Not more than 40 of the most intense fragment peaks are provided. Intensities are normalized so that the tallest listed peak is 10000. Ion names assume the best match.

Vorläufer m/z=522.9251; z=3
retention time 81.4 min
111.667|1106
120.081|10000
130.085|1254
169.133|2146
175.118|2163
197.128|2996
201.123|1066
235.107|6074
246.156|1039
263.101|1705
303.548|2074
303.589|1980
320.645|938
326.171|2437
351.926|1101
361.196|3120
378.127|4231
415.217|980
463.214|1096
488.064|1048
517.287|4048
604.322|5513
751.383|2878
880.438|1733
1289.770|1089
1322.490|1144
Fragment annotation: 120.081 = immonium F, 235.107 = a2, 604.322 = y5, 378.127 = b3, 517.287 = y4, 361.196 = y2, 197.128 = int(PV), 751.383 = y6, 326.171 = int(DIP), 175.118 = y1, 169.133 = int(PV-CO), 880.438 = y7, 263.101 = b2, 463.214 = int(VEFS)
Candidate sequences: {"DFDIPVEFSGVWR": 0.99}
Formula: C74H103N17O21
Calculated mass: 1565.7514 Da
Share of listed intensity explained: 77%
Cleavages seen: 8 of 12
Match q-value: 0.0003
Source protein: Chloride intracellular channel protein 2 (CLIC2, A2VE46)
Position in protein: 202-214
Observed mass: 1565.753 Da

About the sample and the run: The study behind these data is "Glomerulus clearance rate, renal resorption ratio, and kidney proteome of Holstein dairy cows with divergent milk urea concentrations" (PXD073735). The origin of the sample is Bos taurus. Sample details: strain: German Holstein; material: kidney cortex and medulla; medium: total mixed ration, 15% crude protein. Protease for the digest: trypsin. Data were collected on Q Exactive HF.